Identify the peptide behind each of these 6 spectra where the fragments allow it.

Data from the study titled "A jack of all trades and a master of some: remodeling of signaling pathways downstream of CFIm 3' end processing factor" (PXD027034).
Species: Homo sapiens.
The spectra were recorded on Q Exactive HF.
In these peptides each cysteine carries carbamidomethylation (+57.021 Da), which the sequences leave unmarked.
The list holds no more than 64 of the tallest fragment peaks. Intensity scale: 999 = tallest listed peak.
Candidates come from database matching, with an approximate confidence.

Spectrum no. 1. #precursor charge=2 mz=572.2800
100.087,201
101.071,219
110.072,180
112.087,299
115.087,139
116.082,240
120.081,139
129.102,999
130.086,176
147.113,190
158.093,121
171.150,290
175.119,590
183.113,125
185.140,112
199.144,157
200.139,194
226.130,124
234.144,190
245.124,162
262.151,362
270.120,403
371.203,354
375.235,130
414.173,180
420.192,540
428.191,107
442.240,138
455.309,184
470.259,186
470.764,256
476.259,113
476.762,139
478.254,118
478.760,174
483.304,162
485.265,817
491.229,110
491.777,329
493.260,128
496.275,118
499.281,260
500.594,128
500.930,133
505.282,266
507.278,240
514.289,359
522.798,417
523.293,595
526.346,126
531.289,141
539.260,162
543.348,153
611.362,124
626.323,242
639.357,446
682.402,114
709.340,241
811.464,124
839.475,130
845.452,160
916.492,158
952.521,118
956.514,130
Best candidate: unknown

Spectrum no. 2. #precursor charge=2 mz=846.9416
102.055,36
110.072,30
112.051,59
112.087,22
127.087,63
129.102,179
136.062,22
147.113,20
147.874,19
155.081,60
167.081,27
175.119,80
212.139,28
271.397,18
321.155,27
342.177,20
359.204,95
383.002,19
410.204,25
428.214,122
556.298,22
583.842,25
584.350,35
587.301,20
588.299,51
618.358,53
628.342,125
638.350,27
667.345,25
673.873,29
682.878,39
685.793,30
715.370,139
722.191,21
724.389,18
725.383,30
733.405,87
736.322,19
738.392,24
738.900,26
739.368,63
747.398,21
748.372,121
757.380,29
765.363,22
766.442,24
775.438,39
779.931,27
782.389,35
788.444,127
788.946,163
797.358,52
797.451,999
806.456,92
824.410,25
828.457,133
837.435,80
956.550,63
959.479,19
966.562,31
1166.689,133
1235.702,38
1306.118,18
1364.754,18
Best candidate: no confident match

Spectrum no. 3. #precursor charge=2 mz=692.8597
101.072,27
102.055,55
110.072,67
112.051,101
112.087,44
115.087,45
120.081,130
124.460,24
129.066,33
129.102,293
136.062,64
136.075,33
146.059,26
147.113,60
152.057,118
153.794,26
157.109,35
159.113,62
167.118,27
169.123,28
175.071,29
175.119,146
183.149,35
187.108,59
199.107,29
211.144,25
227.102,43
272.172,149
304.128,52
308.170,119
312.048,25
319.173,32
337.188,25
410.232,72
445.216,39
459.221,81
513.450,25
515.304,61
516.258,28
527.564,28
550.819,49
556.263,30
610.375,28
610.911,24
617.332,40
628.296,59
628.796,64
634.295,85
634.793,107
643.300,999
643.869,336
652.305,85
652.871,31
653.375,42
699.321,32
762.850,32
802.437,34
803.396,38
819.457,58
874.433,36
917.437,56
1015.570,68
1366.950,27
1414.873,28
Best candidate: none found

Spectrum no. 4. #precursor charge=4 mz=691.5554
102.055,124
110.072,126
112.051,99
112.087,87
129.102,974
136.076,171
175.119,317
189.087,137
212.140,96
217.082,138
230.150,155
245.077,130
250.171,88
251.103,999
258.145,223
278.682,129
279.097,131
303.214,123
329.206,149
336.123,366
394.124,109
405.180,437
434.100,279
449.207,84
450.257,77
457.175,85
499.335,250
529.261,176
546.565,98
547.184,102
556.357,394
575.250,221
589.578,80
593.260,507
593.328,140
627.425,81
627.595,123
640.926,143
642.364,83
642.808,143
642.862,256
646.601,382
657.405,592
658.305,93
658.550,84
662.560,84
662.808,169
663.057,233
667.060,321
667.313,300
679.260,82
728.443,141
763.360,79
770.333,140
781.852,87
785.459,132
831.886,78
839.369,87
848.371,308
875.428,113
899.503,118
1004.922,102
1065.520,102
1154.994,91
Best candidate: unknown

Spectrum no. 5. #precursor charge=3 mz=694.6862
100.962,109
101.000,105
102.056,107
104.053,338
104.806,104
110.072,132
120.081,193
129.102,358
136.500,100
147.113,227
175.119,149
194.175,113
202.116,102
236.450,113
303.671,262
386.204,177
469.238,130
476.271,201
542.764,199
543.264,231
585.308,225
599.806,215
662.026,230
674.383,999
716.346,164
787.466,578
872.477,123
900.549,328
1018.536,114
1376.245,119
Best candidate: not identified

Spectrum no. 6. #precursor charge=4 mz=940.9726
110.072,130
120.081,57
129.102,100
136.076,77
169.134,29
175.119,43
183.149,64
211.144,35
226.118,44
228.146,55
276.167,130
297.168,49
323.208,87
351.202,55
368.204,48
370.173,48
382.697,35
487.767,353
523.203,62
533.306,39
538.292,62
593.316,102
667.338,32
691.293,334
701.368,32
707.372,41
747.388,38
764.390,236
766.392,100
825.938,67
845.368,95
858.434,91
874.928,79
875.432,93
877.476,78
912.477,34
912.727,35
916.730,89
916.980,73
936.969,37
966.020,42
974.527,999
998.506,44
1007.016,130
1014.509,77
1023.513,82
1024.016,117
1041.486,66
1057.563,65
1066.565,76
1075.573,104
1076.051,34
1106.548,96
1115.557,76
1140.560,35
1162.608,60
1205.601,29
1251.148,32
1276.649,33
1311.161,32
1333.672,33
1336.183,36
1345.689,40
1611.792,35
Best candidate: RAS(ph)AGPAPGPVVTAEGLHPSLPSPTGNSTPLGSSKETR
Probability correct: 0.99
Monoisotopic mass: 3759.8581 Da
Source protein: TBC1 domain family member 10B (TBC1D10B, Q4KMP7)
Interpreted peaks: imm. H (110.072); y1+ (175.119); int LP-CO (183.149); int LP (211.144); int AGP (226.118); b2+ (228.146); y2+ (276.167); b3-H3PO4+ (297.168); int PGPV (351.202); b4-H3PO4+ (368.204); int PTGN (370.173); y7++ (382.697); y9++ (487.767); b5+ (523.203); y4+ (533.306); y10++ (538.292); b7-H3PO4+ (593.316); y13++ (667.338); b7+ (691.293); y6+ (707.372); b9-H3PO4+ (747.388); y7+ (764.390); y15++ (766.392); b18-H3PO4++ (825.938); b9+ (845.368); y17++ (858.434); b18++ (874.928); b18++ M+1 (875.432); y8+ (877.476); y9+ (974.527); y20-NH3++ (998.506); y20++ (1007.016); b21-H2O++ (1014.509); b21++ (1023.513); b21++ M+1 (1024.016); b11+ (1041.486); y10-H2O+ (1057.563); b23-H3PO4++ (1066.565); y10+ (1075.573); b23-H2O++ (1106.548); b23++ (1115.557); b12+ (1140.560); y11+ (1162.608); b25-H2O++ (1205.601); b27-H3PO4++ (1251.148); y12+ (1276.649); y26++ (1311.161); y13+ (1333.672); b17+ (1611.792)